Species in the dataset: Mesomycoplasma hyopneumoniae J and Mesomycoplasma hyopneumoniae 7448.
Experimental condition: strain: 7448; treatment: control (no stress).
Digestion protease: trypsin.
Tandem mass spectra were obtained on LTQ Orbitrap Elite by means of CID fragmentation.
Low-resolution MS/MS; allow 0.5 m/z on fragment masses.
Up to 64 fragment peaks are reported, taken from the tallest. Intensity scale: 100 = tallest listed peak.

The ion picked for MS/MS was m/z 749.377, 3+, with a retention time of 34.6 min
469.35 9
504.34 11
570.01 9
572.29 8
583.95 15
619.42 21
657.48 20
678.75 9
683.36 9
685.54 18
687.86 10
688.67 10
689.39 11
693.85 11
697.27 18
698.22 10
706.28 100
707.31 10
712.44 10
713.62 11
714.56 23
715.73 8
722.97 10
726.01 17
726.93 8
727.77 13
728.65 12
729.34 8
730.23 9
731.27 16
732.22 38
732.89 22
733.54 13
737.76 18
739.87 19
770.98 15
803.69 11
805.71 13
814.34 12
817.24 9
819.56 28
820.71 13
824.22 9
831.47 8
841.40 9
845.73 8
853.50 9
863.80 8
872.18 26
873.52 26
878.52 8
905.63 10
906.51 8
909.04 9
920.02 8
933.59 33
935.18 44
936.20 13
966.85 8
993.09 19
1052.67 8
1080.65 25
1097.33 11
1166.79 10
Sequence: NFNKKEYEIFNLSDLESR
Est. probability: 65%
Other possibilities: NFNKKEYEIFNISDLESR (confidence 35%)
Precursor neutral mass: 2245.109 Da
Fragment assignments (first sequence): y4 or b4 504.34, b9²⁺ 583.95, y5 619.42, b10²⁺ 657.48, y6-NH3 689.39, y6 706.28, y6+i 707.31, b11²⁺ 714.56, a6 733.54, b12²⁺ 770.98, y7 819.56, y7+i 820.71, y14²⁺ or b14²⁺ 872.18, y8 933.59, b16²⁺ or y16²⁺ 993.09, y9 1080.65